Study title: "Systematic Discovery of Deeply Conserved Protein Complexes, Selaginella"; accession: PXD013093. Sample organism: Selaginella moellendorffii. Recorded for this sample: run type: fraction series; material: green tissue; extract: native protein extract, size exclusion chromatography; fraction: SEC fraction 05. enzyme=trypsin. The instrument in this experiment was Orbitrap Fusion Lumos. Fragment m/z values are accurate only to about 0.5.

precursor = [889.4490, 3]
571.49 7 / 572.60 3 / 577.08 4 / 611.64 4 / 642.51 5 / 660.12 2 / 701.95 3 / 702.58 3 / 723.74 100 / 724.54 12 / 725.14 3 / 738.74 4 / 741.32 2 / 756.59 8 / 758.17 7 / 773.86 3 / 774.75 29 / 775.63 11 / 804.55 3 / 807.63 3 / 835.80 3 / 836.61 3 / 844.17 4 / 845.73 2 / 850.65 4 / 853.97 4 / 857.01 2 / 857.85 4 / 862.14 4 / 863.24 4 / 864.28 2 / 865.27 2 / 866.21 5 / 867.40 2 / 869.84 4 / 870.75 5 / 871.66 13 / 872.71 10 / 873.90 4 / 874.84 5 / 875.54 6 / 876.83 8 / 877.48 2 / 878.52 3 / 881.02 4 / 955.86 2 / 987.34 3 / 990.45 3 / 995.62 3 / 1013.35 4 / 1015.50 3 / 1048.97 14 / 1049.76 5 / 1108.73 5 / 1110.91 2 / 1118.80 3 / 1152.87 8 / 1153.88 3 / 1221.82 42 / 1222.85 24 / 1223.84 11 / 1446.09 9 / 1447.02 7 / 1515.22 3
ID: HINEDEQELLPPVPEGAGVAPPTEK - 0.99
Modified residues: none; Molecular formula: C117H184N30O41; Monoisotopic mass: 2665.3235 Da; Mass error: +0.6 ppm; Share of listed intensity explained: 51%; Bond coverage: 6 of 24; Organism: Selaginella moellendorffii; Precursor neutral mass: 2665.325 Da; Order taken from the database: H1-E8, P11-V13, P14-V19, P21-K25
Ions assigned:
ion	m/z
y5	571.49
y5 iso1	572.60
y12++	577.08
y6	642.51
y15++	723.74
b13++	758.17
b8	995.62
b19++	1013.35
b20++	1048.97
b9	1108.73
y12	1152.87
y12 iso1	1153.88
b10	1221.82
b10 iso1	1222.85
y15	1446.09
y15 iso1	1447.02